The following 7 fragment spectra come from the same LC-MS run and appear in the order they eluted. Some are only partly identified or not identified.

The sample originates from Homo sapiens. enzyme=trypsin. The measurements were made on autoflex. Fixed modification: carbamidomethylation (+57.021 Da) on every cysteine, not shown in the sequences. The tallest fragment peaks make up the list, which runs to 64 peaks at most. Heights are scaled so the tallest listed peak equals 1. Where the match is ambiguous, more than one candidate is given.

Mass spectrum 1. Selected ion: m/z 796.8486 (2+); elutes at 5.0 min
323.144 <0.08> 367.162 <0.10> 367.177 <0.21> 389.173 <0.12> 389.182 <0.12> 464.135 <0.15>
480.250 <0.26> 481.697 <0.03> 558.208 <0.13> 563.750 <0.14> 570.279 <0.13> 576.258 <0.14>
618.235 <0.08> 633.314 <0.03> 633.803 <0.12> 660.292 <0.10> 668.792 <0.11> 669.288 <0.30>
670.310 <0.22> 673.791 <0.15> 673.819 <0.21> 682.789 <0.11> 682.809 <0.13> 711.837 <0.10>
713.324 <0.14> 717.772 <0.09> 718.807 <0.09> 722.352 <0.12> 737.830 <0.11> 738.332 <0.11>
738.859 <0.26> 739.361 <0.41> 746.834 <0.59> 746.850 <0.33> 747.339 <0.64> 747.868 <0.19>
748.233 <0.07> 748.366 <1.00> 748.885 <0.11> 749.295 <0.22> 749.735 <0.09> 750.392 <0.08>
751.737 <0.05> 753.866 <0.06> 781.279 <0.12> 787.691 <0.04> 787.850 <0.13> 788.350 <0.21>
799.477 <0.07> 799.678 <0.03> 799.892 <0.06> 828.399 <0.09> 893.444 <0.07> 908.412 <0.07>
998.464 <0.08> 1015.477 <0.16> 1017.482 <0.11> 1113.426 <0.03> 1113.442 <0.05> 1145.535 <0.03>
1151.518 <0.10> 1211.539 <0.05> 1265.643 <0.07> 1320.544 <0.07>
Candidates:
- TQHIGNQEENKS(+79.97)K | 0.90
Mods: phosphorylation on S12
Backbone bonds with an ion: 4 of 12
Species: Homo sapiens
Explained peaks:
- 1113.442: y(9)
- 367.177: b(3)
- 480.250: b(4)
- 908.412: b(8)
- 1151.518: b(10)
- 576.258: b(10)++
- 1015.477: y(9)-H3PO4
- 1265.643: y(11)-H3PO4
- 673.791: y(11)-NH3++
- 737.830: y(12)-NH3++
- 633.314: b(6)-H2O
- 747.868: prec-H3PO4++
- 787.850: prec-H2O++
- 788.350: prec-NH3++
- 738.332: y(12)-NH3++ 13C

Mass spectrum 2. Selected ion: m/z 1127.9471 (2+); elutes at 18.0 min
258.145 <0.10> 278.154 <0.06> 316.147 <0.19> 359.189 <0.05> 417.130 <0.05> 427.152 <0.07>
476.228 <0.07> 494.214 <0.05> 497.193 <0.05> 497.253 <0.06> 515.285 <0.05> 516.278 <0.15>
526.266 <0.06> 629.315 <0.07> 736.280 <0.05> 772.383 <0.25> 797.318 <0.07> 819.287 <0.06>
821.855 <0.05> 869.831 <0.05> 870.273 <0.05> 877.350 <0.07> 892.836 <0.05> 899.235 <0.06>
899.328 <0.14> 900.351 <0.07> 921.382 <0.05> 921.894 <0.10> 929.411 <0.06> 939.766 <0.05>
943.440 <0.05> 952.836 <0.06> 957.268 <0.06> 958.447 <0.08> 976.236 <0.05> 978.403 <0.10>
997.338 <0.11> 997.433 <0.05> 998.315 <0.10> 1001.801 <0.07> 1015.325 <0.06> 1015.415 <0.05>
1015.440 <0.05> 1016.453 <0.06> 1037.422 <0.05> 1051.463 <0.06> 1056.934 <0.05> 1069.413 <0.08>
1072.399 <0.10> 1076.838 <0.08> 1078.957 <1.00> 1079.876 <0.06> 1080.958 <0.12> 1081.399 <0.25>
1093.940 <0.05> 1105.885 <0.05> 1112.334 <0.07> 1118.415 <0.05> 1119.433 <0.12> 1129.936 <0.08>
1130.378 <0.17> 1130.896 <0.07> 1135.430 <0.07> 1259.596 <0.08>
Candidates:
- GAGDGS(+79.97)DEEVDGKADGAEAKPAE | 0.90
Mods: phosphorylation on S6
Backbone bonds with an ion: 5 of 22
Species: Homo sapiens
Explained peaks:
- 316.147: y(3)
- 515.285: y(5)
- 772.383: y(8)
- 958.447: y(10)
- 1112.334: b(11)
- 427.152: b(6)-H3PO4
- 899.328: b(10)-H3PO4
- 921.382: b(20)-H3PO4++
- 1078.957: prec-H3PO4++
- 1119.433: prec-NH3++

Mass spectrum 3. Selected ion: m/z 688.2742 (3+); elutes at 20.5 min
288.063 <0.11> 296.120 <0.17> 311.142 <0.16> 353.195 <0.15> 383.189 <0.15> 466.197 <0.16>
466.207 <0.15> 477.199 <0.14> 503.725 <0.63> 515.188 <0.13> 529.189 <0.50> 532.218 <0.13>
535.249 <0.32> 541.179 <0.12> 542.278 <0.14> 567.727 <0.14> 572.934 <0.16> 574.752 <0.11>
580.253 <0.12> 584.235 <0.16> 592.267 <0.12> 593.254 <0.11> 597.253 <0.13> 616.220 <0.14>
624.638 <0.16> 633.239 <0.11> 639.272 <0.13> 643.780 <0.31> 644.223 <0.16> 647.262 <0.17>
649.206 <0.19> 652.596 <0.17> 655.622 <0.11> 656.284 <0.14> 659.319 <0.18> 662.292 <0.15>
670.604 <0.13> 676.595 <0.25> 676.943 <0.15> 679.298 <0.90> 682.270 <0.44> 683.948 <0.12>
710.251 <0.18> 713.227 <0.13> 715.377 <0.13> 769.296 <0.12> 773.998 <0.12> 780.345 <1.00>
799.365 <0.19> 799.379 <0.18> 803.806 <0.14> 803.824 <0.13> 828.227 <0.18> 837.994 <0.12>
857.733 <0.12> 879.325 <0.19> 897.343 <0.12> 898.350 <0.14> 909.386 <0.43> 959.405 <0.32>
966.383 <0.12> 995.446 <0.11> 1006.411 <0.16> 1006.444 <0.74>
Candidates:
- TKS(+79.97)WGEQCPETSGTDSGR | 0.70
- T(+79.97)KSWGEQCPETSGTDSGR | 0.30
These differ only in where the modification sits.
Species: Homo sapiens
Explained peaks (best match):
- 535.249: y(5)
- 592.267: y(6)
- 679.298: y(7)
- 780.345: y(8)
- 909.386: y(9)
- 1006.444: y(10)
- 503.725: y(10)++
- 769.296: b(6)
- 897.343: b(7)
- 529.189: b(8)++
- 542.278: b(5)-H3PO4
- 799.379: b(7)-H3PO4
- 879.325: b(7)-H2O
- 959.405: b(8)-H3PO4
- 593.254: b(10)-H3PO4++
- 633.239: b(10)-H2O++
- 643.780: b(11)-H3PO4++
- 655.622: prec-H3PO4+++
- 682.270: prec-H2O+++
- 515.188: internal EQCP

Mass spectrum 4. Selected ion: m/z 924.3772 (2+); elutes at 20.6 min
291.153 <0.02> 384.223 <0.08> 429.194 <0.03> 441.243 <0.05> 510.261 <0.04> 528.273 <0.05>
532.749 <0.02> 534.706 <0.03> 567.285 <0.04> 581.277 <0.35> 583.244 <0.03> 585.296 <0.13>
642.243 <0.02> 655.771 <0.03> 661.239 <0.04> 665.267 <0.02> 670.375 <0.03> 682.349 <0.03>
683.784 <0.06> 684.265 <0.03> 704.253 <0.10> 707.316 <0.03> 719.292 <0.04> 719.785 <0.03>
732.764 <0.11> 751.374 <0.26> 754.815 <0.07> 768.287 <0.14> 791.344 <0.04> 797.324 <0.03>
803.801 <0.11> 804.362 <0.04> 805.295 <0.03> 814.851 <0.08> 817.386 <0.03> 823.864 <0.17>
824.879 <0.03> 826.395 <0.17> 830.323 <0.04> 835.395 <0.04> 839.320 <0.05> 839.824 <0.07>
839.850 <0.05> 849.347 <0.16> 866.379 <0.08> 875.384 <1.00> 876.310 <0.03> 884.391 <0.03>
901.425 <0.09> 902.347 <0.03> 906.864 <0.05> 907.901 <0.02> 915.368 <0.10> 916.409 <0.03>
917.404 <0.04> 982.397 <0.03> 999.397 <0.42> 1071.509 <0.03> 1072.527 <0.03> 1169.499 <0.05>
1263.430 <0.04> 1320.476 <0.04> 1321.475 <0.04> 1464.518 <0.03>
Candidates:
- VAAAAGSGPS(+79.97)PPGS(+79.97)PGHDR | 0.99
Mods: phosphorylation on S10 and phosphorylation on S14
Backbone bonds with an ion: 12 of 18
Species: Homo sapiens
Explained peaks:
- 581.277: y(5)
- 805.295: y(7)
- 902.347: y(8)
- 999.397: y(9)
- 1320.476: y(12)
- 704.253: y(13)++
- 1464.518: y(14)
- 732.764: y(14)++
- 768.287: y(15)++
- 803.801: y(16)++
- 839.320: y(17)++
- 384.223: b(5)
- 441.243: b(6)
- 528.273: b(7)
- 585.296: b(8)
- 682.349: b(9)
- 849.347: b(10)
- 707.316: y(7)-H3PO4
- 804.362: y(8)-H3PO4
- 901.425: y(9)-H3PO4
- 583.244: y(11)-H3PO4++
- 683.784: y(14)-H3PO4++
- 719.292: y(15)-H3PO4++
- 754.815: y(16)-H3PO4++
- 830.323: y(17)-H2O++
- 510.261: b(7)-H2O
- 567.285: b(8)-H2O
- 751.374: b(10)-H3PO4
- 1169.499: b(14)-H3PO4
- 875.384: prec-H3PO4++
- 915.368: prec-H2O++
- 839.824: y(17)++ 13C
- 1321.475: y(12) 13C

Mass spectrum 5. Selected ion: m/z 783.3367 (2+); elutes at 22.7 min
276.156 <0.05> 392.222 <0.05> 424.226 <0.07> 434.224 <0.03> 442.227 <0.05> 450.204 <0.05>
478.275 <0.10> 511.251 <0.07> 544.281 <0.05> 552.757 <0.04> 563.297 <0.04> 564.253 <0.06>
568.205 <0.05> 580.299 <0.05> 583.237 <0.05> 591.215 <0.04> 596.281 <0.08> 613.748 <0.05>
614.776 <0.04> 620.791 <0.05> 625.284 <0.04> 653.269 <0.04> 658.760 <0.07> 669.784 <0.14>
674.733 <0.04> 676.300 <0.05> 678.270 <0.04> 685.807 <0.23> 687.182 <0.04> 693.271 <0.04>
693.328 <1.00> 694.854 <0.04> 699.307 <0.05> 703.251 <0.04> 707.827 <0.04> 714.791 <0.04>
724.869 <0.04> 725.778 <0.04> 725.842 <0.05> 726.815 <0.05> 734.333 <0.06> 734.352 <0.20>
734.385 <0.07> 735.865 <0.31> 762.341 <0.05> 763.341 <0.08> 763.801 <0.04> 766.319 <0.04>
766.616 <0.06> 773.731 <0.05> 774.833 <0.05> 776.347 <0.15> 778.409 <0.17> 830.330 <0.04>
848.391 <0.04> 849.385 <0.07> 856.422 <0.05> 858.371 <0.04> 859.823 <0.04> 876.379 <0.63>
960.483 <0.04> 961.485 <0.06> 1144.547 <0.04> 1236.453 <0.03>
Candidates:
- NIIHGS(+79.97)DSVESAEK | 0.55
- NIIHGSDS(+79.97)VESAEK | 0.30
These differ only in where the modification sits.
Species: Homo sapiens
Explained peaks (best match):
- 276.156: y(2)
- 434.224: y(4)
- 669.784: y(12)++
- 478.275: b(4)
- 564.253: y(11)-H3PO4++
- 620.791: y(12)-H3PO4++
- 734.352: prec-H3PO4++
- 774.833: prec-NH3++

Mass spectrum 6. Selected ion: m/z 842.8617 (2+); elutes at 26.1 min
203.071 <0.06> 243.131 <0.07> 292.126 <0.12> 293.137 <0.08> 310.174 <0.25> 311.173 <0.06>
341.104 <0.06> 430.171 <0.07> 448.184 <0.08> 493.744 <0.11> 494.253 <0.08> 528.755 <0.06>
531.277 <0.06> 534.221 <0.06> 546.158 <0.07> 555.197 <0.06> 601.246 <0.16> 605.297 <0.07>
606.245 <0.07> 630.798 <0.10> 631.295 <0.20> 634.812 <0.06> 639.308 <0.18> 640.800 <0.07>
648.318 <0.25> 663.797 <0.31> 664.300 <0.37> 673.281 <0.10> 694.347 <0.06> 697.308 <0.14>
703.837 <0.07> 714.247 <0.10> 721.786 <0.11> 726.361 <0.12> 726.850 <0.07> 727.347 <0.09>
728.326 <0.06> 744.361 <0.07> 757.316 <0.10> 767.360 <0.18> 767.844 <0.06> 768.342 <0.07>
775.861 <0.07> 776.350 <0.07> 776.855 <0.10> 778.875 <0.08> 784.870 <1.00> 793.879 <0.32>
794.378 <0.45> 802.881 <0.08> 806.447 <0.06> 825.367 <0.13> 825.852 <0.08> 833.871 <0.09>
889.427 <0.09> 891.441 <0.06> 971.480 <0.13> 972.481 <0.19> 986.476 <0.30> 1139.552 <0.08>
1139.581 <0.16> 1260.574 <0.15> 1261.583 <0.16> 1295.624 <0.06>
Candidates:
- YQSS(+79.97)PAKPDSSFYK | 0.75
- YQS(+79.97)SPAKPDSSFYK | 0.10
These differ only in where the modification sits.
Species: Homo sapiens
Explained peaks (best match):
- 310.174: y(2)
- 971.480: y(8)
- 1139.581: y(10)
- 697.308: y(12)++
- 292.126: b(2)
- 546.158: b(4)
- 714.247: b(6)
- 728.326: y(6)-H2O
- 825.367: y(7)-H2O
- 1295.624: y(12)-H3PO4
- 648.318: y(12)-H3PO4++
- 448.184: b(4)-H3PO4
- 744.361: b(7)-H3PO4
- 606.245: b(11)-NH3++
- 793.879: prec-H3PO4++
- 833.871: prec-H2O++
- 534.221: internal PDSSF
- 794.378: prec-H3PO4++ 13C

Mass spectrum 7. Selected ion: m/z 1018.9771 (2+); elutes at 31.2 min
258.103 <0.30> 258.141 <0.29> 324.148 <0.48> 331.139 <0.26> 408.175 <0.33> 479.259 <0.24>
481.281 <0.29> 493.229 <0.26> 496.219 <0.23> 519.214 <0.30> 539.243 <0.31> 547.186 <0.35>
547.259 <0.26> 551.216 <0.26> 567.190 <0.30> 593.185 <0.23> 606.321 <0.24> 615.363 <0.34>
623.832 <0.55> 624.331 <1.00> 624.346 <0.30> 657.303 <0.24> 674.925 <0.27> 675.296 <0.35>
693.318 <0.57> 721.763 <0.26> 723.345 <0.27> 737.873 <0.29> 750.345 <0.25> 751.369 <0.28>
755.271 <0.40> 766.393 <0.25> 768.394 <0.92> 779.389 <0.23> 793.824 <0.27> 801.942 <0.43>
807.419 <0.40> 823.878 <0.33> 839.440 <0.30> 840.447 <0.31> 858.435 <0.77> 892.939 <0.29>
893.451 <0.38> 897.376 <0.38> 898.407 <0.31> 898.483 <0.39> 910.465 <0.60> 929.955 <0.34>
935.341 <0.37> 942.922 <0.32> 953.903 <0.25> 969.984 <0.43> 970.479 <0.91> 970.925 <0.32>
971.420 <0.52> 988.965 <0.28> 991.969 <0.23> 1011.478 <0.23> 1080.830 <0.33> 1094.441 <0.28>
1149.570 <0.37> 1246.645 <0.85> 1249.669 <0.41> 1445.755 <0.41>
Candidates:
- GPS(+79.97)PSSPTPPAAAAPAEQAPR | 0.70
- GPSPS(+79.97)SPTPPAAAAPAEQAPR | 0.10
- GPSPSS(+79.97)PTPPAAAAPAEQAPR | 0.05
These differ only in where the modification sits.
Species: Homo sapiens
Explained peaks (best match):
- 768.394: y(7)
- 839.440: y(8)
- 910.465: y(9)
- 1246.645: y(13)
- 623.832: y(13)++
- 766.393: y(16)++
- 858.435: y(18)++
- 751.369: y(7)-NH3
- 893.451: y(9)-NH3
- 892.939: y(19)-H3PO4++
- 693.318: b(8)-H3PO4
- 969.984: prec-H3PO4++
- 479.259: internal PPAAAA
- 840.447: y(8) 13C
- 970.479: prec-H3PO4++ 13C